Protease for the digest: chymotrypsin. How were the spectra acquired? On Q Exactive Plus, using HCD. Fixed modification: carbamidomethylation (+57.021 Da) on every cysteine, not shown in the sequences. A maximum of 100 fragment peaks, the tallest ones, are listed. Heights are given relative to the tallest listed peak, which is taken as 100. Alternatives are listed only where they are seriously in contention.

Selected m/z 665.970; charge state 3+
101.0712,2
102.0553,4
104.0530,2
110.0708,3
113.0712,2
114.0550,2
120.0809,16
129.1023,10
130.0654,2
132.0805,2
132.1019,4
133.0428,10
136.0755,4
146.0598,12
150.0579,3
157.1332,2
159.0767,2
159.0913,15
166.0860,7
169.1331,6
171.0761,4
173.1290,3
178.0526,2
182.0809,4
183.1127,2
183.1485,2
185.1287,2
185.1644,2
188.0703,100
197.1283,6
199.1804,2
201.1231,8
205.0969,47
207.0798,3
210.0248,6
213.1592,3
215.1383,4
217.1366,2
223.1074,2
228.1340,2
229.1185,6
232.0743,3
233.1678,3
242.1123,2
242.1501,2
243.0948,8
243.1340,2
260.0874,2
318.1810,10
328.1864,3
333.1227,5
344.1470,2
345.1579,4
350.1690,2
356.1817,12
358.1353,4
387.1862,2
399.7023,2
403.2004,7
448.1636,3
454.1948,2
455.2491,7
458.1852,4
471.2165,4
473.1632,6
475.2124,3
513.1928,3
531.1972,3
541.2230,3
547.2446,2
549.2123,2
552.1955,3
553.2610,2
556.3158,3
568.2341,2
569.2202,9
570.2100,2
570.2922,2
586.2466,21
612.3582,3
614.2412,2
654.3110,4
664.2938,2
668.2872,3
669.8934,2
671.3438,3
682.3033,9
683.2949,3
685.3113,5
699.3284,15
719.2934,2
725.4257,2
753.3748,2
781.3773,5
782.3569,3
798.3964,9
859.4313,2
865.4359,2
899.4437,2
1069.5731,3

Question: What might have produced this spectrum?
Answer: LDDNQIVTSSGDTTCALW
Est. probability: 99%
Could also be: none in contention

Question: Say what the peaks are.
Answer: 205.0969 (y1), 586.2466 (b5), 699.3284 (b6), 159.0913 (imm. W), 318.1810 (y2), 133.0428 (imm. C(cam)), 798.3964 (b7), 569.2202 (b5-NH3), 682.3033 (b6-NH3), 201.1231 (a2), 473.1632 (int DDNQ), 229.1185 (b2), 781.3773 (b7-NH3), 333.1227 (int TCA), 471.2165 (int DNQI), 358.1353 (int DNQ), 345.1579 (int CAL), 458.1852 (b4), 101.0712 (imm. Q), 260.0874 (int SGD), 344.1470 (b3), 568.2341 (b5-H2O), 899.4437 (b8)

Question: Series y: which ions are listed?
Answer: y1 and y2.